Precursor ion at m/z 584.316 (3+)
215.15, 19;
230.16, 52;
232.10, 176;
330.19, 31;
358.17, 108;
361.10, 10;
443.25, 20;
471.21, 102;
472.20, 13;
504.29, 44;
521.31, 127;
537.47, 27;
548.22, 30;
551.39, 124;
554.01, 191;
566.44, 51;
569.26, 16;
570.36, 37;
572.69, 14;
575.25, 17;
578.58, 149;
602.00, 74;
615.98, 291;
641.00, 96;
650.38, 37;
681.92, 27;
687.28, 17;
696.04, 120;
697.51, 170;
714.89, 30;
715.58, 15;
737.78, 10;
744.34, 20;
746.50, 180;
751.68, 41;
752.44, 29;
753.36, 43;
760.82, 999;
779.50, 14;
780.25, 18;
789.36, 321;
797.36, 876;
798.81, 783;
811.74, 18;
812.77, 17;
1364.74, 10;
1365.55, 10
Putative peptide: (tmt)-QILC(cam)K(tmt)EC(cam)EGR (confident)
Chemical formula: C67[13C]8H129N19[15N]2O22S2
Source protein: Mitochondrial protein import protein MAS5 (YDJ1, P25491)
Position in protein: 140-149
Organism: Saccharomyces cerevisiae
Measured neutral mass: 1749.926 Da
Labelled peaks:
232.10,y2
521.31,y4
650.38,y5
641.00,y8^2
697.51,y9^2
358.17,b1
471.21,b2
744.34,b4
551.39,b5^2
615.98,b6^2
696.04,b7^2
760.82,b8^2
789.36,b9^2
566.44,b3-H2O
330.19,a1
578.58,parent-H2O^3
472.20,b2 13C

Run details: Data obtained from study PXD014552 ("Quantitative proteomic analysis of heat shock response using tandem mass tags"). Taxonomy: Saccharomyces cerevisiae. Experimental condition: run type: fraction series; method: TMT 2-plex, multinotch SPS-MS3, Orbitrap Fusion; fraction: super-fraction 8. Fragment tolerance: 0.5 m/z.